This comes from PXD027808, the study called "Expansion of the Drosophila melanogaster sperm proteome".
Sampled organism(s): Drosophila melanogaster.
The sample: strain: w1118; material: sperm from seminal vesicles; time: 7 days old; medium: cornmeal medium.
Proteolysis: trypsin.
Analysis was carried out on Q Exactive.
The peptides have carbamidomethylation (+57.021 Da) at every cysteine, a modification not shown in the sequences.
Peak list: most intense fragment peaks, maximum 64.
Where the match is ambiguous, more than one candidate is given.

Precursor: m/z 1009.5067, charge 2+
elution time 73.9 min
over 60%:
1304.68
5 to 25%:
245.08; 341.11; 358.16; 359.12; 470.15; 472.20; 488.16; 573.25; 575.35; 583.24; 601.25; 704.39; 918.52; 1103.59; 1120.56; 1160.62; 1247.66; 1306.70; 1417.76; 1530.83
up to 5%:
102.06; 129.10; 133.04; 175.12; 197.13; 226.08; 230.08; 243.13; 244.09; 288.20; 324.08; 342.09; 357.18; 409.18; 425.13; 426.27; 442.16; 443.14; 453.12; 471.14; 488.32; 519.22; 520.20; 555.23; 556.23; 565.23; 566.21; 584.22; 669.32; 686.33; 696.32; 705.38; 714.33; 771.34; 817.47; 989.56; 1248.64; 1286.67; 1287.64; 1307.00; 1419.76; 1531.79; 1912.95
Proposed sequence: ENDELIGSGNATLESSILR
Probability: 99%
Not ruled out: n/a
PTMs: none; Formula: C83H140N24O34; Matched intensity: 83%; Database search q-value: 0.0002; Taxon: Drosophila melanogaster; Observed mass: 2016.999 Da
Annotation:
- 175.12: y1
- 288.20: y2
- 488.32: y4
- 575.35: y5
- 704.39: y6
- 817.47: y7
- 918.52: y8
- 989.56: y9
- 1103.59: y10
- 1160.62: y11
- 1247.66: y12
- 1304.68: y13
- 1417.76: y14
- 1530.83: y15
- 244.09: b2
- 359.12: b3
- 488.16: b4
- 601.25: b5
- 714.33: b6
- 771.34: b7
- 1286.67: y13-H2O
- 1287.64: y13-NH3
- 226.08: b2-H2O
- 341.11: b3-H2O
- 342.09: b3-NH3
- 470.15: b4-H2O
- 583.24: b5-H2O
- 584.22: b5-NH3
- 696.32: b6-H2O
- 102.06: a1
- 573.25: a5
- 230.08: internal ND
- 243.13: internal EL
- 245.08: internal DE
- 358.16: internal DEL
- 472.20: internal NDEL